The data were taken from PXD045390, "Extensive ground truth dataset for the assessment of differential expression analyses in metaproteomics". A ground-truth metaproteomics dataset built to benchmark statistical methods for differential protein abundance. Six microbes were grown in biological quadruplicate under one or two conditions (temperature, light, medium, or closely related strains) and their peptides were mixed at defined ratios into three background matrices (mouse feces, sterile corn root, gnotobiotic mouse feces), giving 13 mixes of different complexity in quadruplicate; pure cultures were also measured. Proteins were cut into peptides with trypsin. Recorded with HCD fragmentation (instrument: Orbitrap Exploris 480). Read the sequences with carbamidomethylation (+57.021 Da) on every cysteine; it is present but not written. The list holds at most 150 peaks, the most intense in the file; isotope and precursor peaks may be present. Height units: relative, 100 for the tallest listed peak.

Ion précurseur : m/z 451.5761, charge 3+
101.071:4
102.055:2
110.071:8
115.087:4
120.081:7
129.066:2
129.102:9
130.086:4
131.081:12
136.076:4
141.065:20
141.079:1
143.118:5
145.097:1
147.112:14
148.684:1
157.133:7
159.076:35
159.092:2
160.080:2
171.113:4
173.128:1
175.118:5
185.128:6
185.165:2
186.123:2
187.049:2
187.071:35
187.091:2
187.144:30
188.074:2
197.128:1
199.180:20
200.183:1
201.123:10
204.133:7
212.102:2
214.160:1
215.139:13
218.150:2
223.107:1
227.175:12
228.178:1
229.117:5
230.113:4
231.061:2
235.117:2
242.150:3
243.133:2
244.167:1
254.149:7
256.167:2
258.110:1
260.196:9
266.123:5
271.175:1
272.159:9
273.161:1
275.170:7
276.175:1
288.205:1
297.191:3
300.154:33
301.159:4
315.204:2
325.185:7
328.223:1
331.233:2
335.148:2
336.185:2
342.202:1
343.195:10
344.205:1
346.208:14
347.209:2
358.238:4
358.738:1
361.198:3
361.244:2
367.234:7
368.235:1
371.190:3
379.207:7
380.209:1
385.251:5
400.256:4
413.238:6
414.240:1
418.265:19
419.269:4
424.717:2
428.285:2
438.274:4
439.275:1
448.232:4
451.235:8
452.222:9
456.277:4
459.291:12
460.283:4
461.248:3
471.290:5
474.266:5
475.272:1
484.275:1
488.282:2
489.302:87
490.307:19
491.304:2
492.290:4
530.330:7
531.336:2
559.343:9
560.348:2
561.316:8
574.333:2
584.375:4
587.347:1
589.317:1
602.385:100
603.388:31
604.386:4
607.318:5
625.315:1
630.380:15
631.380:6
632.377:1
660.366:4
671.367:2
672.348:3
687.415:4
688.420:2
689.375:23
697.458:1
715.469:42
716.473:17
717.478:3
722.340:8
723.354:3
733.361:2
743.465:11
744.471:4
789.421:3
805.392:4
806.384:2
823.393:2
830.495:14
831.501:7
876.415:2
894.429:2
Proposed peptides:
- HQLLDDTALAAGK (highly likely, 90%)
Modified residues: none | Molecular formula: C58H97N17O20 | Monoisotopic mass: 1351.7096 Da | Mass error: -2.3 ppm | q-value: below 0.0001 | Precursor neutral mass: 1351.706 Da
Annotation:
mz,ion
101.07,Imm-Q
110.07,Imm-H
129.10,y1-H2O
130.09,y1-NH3
147.11,y1
186.12,y2-H2O
204.13,y2
266.12,b2
275.17,y3
276.18,y3 isotope
346.21,y4
347.21,y4 isotope
361.20,b3-H2O
379.21,b3
380.21,b3 isotope
459.29,y5
492.29,b4
530.33,y6
531.34,y6 isotope
607.32,b5
722.34,b6
823.39,b7
876.42,b8-H2O
894.43,b8
Likely interfering peptide: ADIIAGTIK, 2+, precursor 451.27. Ions: b2 187.07, y2 260.20, b3 300.15, y3 361.24, b4 413.24, y4 418.27, b5 484.28, y5 489.30, y6 602.39, y7 715.47, y8 830.50